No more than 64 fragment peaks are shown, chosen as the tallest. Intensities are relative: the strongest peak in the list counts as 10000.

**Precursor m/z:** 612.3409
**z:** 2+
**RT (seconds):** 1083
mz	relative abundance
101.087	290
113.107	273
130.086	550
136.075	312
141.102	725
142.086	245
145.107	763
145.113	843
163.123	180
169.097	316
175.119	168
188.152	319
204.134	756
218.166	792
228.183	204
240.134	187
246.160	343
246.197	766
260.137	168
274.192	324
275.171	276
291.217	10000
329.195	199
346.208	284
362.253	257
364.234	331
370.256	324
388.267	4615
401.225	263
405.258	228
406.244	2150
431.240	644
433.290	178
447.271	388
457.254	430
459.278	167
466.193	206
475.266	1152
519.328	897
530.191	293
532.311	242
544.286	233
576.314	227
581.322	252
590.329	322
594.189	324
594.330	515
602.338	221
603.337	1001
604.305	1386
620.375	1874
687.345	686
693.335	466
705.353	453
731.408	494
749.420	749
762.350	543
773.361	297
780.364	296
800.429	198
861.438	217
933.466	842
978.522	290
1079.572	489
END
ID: [+144.1021]-TTQETIDK[+144.1021]
Posterior probability: 0.99
Alternatives: none close
Modified residues: an iTRAQ 4-plex tag on the N-terminus and an iTRAQ 4-plex tag on K8; Elemental formula: C46[13C]6H90N12[15N]2O19; Monoisotopic mass: 1222.6649 Da; Backbone bonds with an ion: 6 of 7; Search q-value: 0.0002; Organism: Homo sapiens; Measured neutral mass: 1222.667 Da; Stretches of unproven order: T2-Q3
Fragment assignments: 291.217 y1; 406.244 y2; 519.328 y3; 620.375 y4; 749.420 y5; 978.522 y7; 246.160 b1; 475.266 b3; 604.305 b4; 705.353 b5; 933.466 b7; 274.192 y1-17; 731.408 y5-18; 329.195 b2-18; 457.254 b3-18; 687.345 b5-18; 800.429 b6-18; 218.166 a1; 447.271 a3; 576.314 a4; 603.337 prec-18^2

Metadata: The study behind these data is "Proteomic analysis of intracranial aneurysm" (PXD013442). Sample: Homo sapiens. Conditions of this sample: material: brain vessel tissue; groups in itraq mix: control and three intracranial aneurysm subgroups (pooled). Digest: trypsin. MS2 spectra: HCD, acquired on LTQ Orbitrap.